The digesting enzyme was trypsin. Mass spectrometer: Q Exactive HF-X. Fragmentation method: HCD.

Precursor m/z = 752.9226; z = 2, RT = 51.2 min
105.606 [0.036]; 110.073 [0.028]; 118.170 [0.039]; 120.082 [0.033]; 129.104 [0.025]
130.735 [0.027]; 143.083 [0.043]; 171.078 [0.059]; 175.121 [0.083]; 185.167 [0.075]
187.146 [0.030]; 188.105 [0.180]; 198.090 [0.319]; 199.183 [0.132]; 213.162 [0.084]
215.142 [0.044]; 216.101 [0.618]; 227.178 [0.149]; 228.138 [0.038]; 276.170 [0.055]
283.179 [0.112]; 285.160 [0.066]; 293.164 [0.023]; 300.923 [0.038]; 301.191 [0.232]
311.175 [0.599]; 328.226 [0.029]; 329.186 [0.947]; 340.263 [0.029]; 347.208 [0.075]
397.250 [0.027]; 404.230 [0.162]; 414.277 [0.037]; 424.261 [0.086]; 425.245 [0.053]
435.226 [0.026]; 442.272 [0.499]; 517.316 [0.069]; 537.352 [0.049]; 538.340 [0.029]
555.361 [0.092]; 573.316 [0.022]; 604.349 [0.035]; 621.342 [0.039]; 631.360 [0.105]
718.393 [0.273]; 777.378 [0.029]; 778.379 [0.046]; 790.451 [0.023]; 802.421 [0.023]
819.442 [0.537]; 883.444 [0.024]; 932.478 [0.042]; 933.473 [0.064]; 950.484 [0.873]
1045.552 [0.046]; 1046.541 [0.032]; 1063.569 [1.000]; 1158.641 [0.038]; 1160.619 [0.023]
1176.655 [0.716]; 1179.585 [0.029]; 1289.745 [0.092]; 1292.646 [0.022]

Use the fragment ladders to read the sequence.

Precursor m/z = 752.9226, charge = 2+, neutral mass = 1503.831 Da.

y series, read from the C-terminus, beginning at water plus a proton (19.018):
y1 175.121: +156.103 = R
y2 276.170: +101.049 = T
y3 347.208: +71.038 = A
y4 404.230: +57.022 = G
y5 517.316: +113.086 = L/I
y6 631.360: +114.044 = N
y7 718.393: +87.033 = S
y8 819.442: +101.049 = T
y9 950.484: +131.042 = M
y10 1063.569: +113.085 = L/I
y11 1176.655: +113.086 = L/I
y12 1289.745: +113.090 = L/I
Last y ion to whole peptide (MH+): 215.09 = perhaps N + T, or Q + S (order unknown)

Take a proton (1.007) as the start and read the b series from the N-terminus:
b2 216.101: +215.094 = perhaps N + T, or Q + S (order unknown)
b3 329.186: +113.085 = L/I
b4 442.272: +113.086 = L/I
b5 555.361: +113.089 = L/I
b(n) 1158.641: +603.280 = a stretch of undetermined residues
From the end of the b ladder to the whole peptide (MH+, less water): 328.19 = a stretch of undetermined residues

From these steps alone: [gap 215.094]LLLMTSNLGATR. Leu and Ile weigh the same, so both are written L.

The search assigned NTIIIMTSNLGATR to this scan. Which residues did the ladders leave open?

NT accounts for the 215.094 gap (calc. 215.091).
The whole peptide comes to 1503.808 Da, against 1503.831 measured.

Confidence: very high
Peak annotations: y1 at 175.12 | internal TI-CO at 187.15 | a2 at 188.11 | b2-H2O at 198.09 | internal II-CO at 199.18 | internal TI at 215.14 | b2 at 216.10 | internal II at 227.18 | internal NL at 228.14 | y2 at 276.17 | internal NLG at 285.16 | a3 at 301.19 | b3-H2O at 311.18 | internal TII at 328.23 | b3 at 329.19 | internal III at 340.26 | y3 at 347.21 | y4 at 404.23 | a4 at 414.28 | b4-H2O at 424.26 | b4-NH3 at 425.25 | b4 at 442.27 | y5 at 517.32 | b5-H2O at 537.35 | b5 at 555.36 | y6 at 631.36 | y7 at 718.39 | y8-NH3 at 802.42 | y8 at 819.44 | y9-H2O at 932.48 | y9 at 950.48 | y10-H2O at 1045.55 | y10-NH3 at 1046.54 | y10 at 1063.57 | b11 at 1158.64 | y11 at 1176.66 | y12 at 1289.75